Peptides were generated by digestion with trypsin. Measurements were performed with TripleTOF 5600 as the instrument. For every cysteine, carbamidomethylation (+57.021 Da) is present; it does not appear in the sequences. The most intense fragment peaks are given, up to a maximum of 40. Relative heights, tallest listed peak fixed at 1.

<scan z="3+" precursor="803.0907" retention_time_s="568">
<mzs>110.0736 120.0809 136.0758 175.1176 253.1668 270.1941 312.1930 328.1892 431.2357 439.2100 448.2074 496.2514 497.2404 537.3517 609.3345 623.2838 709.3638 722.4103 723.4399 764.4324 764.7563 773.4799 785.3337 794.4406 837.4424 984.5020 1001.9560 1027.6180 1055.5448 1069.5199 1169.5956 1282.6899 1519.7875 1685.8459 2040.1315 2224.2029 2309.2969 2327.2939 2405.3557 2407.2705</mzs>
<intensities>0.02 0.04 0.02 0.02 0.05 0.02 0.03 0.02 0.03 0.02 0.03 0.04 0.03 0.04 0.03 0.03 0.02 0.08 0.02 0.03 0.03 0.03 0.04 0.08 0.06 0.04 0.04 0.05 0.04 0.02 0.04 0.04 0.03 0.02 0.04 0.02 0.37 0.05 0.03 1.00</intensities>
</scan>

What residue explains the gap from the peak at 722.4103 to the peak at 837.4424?
Difference 115.0321, in line with aspartate (D) (residue mass 115.0269).

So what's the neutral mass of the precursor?
2406.250 Da, i.e. (m/z − 1.00728) × 3.

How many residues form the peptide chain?
It has 21 residues.

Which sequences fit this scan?
LRGPLPRPAS(+79.97)LNAFDIISFSR
Probability correct: 99%

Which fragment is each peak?
y(1) 175.1176; y(4) 496.2514; y(5) 609.3345; y(6) 722.4103; y(7) 837.4424; y(8) 984.5020; y(9) 1055.5448; y(10) 1169.5956; y(11) 1282.6899; b(2) 270.1941; b(5) 537.3517; b(15) 1685.8459; y(14)-H3PO4 1519.7875; y(19)-H3PO4 2040.1315; b(2)-NH3 253.1668; b(7)-NH3 773.4799; b(10)-H3PO4 1027.6180; b(15)-H3PO4++ 794.4406; precursor 2407.2705; imm F 120.0809